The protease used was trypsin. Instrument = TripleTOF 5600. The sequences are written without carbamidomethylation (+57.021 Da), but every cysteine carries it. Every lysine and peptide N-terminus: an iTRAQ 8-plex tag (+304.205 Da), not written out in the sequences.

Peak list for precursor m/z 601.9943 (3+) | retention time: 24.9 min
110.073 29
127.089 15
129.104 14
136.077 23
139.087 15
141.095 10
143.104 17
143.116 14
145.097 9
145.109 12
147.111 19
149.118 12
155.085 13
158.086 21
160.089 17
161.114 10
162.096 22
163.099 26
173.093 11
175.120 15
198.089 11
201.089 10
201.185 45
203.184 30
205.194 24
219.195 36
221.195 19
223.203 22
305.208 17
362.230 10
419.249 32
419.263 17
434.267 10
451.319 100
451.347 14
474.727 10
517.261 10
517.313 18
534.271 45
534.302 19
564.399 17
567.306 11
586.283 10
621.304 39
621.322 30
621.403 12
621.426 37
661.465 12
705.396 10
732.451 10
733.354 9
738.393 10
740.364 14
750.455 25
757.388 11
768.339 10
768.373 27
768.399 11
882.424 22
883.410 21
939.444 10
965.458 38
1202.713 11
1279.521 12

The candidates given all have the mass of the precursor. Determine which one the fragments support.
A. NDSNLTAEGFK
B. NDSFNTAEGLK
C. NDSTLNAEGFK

B; NDSFNTAEGLK. b and y ions matched: 3 for A, 8 for B and 3 for C.

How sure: 0.99
Identified fragments: y1 451.32 | b6-H2O 965.46 | y3 621.43 | b1 419.25 | b3 621.32 | b4 768.37 | y4 750.46 | b5 882.42 | y2 564.40 | y4-H2O 732.45 | b2-NH3 517.26